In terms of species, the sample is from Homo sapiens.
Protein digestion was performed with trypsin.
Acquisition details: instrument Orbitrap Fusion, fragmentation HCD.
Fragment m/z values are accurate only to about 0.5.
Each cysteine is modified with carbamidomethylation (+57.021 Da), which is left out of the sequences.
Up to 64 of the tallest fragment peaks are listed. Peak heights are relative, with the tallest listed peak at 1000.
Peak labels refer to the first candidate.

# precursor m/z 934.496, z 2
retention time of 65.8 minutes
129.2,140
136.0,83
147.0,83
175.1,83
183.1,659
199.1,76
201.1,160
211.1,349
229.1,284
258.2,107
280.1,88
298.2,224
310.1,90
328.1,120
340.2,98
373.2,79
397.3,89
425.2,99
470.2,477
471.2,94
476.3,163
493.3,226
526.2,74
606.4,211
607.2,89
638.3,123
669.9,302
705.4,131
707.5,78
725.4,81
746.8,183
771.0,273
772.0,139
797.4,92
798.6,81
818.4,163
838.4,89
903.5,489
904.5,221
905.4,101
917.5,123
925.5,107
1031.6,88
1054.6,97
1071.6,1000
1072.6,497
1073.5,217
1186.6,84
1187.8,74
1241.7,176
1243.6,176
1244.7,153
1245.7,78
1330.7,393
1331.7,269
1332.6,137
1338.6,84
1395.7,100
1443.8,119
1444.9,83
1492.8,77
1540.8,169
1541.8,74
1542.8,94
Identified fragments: 147.0: y1; 493.3: y3; 606.4: y4; 705.4: y5; 903.5: y7; 1071.6: y9; 1186.6: y10; 1243.6: y11; 1330.7: y12; 1443.8: y13; 1540.8: y14; 771.0: y14^2+; 229.1: b2; 328.1: b3; 425.2: b4; 797.4: b8; 129.2: y1-18; 258.2: y2-17; 476.3: y3-17; 1054.6: y9-17; 211.1: b2-18; 310.1: b3-18; 201.1: a2; 397.3: a4; 925.5: parent-18^2+; 607.2: y4 iso1; 904.5: y7 iso1; 1072.6: y9 iso1; 1331.7: y12 iso1; 1444.9: y13 iso1; 1541.8: y14 iso1
ID: LDVPISGDPAPTVIW[+31.9898]QK
Match confidence: 90%
Other possibilities: n/a
PTMs: dioxidation on W15
Theoretical neutral mass: 1866.9727 Da
Order not shown by the fragments: L1-D2, P9-A10, P11-T12, W15-Q16